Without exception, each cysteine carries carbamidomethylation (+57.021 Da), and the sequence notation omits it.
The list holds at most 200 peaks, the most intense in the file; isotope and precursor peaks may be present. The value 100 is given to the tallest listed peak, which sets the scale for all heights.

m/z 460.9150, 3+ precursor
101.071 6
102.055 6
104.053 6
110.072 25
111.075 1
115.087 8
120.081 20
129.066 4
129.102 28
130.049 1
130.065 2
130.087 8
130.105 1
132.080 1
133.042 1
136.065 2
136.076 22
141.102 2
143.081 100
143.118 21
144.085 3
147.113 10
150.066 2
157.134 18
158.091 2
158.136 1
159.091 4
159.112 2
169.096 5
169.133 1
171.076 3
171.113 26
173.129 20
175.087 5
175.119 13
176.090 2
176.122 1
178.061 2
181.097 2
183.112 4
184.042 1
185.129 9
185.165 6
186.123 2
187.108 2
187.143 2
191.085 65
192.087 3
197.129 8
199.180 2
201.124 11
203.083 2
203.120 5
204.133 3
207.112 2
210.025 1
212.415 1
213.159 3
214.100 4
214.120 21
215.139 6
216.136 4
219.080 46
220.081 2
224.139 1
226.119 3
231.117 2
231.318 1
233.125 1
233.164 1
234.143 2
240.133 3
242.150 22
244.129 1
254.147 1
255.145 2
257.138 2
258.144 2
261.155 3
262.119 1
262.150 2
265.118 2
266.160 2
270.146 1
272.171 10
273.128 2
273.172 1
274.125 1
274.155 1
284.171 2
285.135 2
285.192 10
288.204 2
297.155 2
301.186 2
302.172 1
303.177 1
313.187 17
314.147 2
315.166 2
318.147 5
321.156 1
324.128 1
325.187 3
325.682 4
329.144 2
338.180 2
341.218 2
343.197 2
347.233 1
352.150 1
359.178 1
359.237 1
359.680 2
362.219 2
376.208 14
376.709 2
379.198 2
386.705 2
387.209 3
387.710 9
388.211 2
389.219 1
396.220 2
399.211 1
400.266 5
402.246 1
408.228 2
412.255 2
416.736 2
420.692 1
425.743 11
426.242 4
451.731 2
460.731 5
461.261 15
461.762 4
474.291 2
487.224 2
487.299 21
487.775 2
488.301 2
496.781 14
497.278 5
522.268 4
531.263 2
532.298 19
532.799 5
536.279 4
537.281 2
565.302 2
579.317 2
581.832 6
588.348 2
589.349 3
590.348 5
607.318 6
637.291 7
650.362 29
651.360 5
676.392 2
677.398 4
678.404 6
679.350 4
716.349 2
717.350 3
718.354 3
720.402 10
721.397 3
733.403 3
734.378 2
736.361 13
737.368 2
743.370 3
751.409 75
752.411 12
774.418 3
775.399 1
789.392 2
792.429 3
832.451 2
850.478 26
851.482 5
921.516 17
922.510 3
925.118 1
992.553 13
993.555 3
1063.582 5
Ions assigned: y1 175.119, y2 272.171, y3 400.266, y4 487.299, y5 650.362, y5²⁺ 325.682, y6 751.409, y6²⁺ 376.208, y7 850.478, y7²⁺ 425.743, y8 921.516, y9 992.553, y9²⁺ 496.781, y10 1063.582, y10²⁺ 532.298, y11²⁺ 581.832, b2 219.080, b3 318.147, b6 531.263, y1-NH3 158.091, y2-NH3 255.145, y6-H2O 733.403, y6-NH3 734.378, y7-H2O²⁺ 416.736, y9-H2O²⁺ 487.775, a2 191.085, int. AA-CO 115.087, int. AA 143.081, int. VA-CO 143.118, int. VA 171.113, int. VT-CO 173.129, int. VT-H2O 183.112, int. VT 201.124, int. MV-CO 203.120, int. AAA 214.120, int. SK 216.136, int. MV 231.117, int. VAA 242.150, int. TY 265.118, int. SKP 313.187, int. AAVT 343.197, int. TYS 352.150, int. YSK 379.198, Imm-M 104.053, Imm-Y 136.076, int. AA isotope 144.085, y1 isotope 176.122, a2 isotope 192.087, b2 isotope 220.081, y2 isotope 273.172, y6²⁺ isotope 376.709, y7²⁺ isotope 426.242, y4 isotope 488.301, y9²⁺ isotope 497.278, y10²⁺ isotope 532.799, y5 isotope 651.360, y6 isotope 752.411, y7 isotope 851.482, y9 isotope 993.555
Proposed peptide: SMVAAAVTYSKPR 0.99
PTMs: none
Precursor mass error: +0.0 ppm
Backbone bonds with an ion: 11 of 12
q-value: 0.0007
Termini: one end was not made by the enzyme
Residues whose order the peaks leave open: S1-M2

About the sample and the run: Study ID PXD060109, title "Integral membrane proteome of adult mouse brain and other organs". In terms of species, the sample is from Mus musculus. Sample conditions: genotype: wild type; material: kidney; extract: integral membrane fraction (carbonate-extracted); time: adult. Protease used: trypsin.